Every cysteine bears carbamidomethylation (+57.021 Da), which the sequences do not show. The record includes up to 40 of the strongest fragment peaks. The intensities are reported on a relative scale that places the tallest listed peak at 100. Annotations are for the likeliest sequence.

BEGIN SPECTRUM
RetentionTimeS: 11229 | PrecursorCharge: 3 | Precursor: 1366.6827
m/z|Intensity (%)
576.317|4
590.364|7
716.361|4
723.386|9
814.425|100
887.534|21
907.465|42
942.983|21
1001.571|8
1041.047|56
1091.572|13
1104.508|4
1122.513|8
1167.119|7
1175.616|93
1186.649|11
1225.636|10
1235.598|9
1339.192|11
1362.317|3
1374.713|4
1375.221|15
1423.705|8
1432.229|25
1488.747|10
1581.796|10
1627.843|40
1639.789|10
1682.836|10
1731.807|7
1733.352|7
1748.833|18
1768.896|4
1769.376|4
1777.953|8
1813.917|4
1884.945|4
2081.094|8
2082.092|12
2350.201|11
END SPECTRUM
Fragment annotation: 590.364 y_5; 716.361 b_7-18; 814.425 y_15(2+); 887.534 y_8; 907.465 y_16(2+); 942.983 y_17(2+); 1001.571 y_9; 1041.047 y_19(2+); 1091.572 y_20(2+); 1104.508 b_10-18; 1122.513 b_10; 1167.119 y_22-17(2+); 1175.616 y_22(2+); 1186.649 y_11; 1235.598 b_11; 1339.192 y_25(2+); 1374.713 y_26(2+); 1423.705 y_27-17(2+); 1432.229 y_27(2+); 1488.747 y_28(2+); 1581.796 y_29(2+); 1627.843 y_15; 1682.836 y_31(2+); 1731.807 b_16-17; 1733.352 y_32(2+); 1748.833 b_16; 1768.896 y_33(2+); 1813.917 y_16; 1884.945 y_17; 2081.094 y_19; 2082.092 y_19+i; 2350.201 y_22
Possible peptides:
1) LFATEATSDWLN[+0.9840]ANNVPATPVAWPSQEGQNPSLSSIRK | favoured, 70%
2) LFATEATSDWLNANN[+0.9840]VPATPVAWPSQEGQNPSLSSIRK | outside chance, 10%
3) LFATEATSDWLNAN[+0.9840]NVPATPVAWPSQEGQNPSLSSIRK | outside chance, 5%
The site of the modification is ambiguous.
From protein: Carbamoyl-phosphate synthase [ammonia], mitochondrial (Cps1, Q8C196)
Residues: 1388-1425

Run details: The sample was taken from Mus musculus. Sample conditions: material: primary hepatocytes; genotype: liver-specific Cluh knockout. Proteins were digested with trypsin. Mass spectrometer: Q Exactive. Fragmentation method: HCD.